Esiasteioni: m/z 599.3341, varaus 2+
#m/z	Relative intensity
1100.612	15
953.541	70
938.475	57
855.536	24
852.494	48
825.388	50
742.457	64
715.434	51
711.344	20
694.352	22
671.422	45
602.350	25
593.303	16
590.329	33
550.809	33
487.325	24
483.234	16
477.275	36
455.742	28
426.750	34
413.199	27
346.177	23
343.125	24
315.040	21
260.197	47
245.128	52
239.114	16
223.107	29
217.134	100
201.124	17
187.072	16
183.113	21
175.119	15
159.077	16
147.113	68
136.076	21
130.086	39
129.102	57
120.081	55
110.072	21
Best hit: PFTHLDNILK (confident)
Formula: C56H88N14O15; Monoisotopic mass: 1196.6554 Da; Error: -1.4 ppm; Matched intensity: 73%; Bond coverage: 9 of 9; From protein: Trem-like transcript 2 protein (TREML2, Q5T2D2); Precursor neutral mass: 1196.654 Da; Residues the ladder does not order: none
Fragment ions:
- Imm-H, 110.072
- Imm-F, 120.081
- y1-18, 129.102
- y1-17, 130.086
- y1, 147.113
- a2, 217.134
- int TH, 239.114
- b2, 245.128
- y2, 260.197
- b3, 346.177
- b7(2+), 413.199
- y7(2+), 426.750
- y8(2+), 477.275
- b4, 483.234
- y4, 487.325
- y9(2+), 550.809
- prec-18(2+), 590.329
- y5, 602.350
- b6, 711.344
- y6, 715.434
- b7, 825.388
- y7, 852.494
- b8, 938.475
- y8, 953.541
- y9, 1100.612

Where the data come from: The sample analysed here came from Homo sapiens. The method of fragmentation was HCD.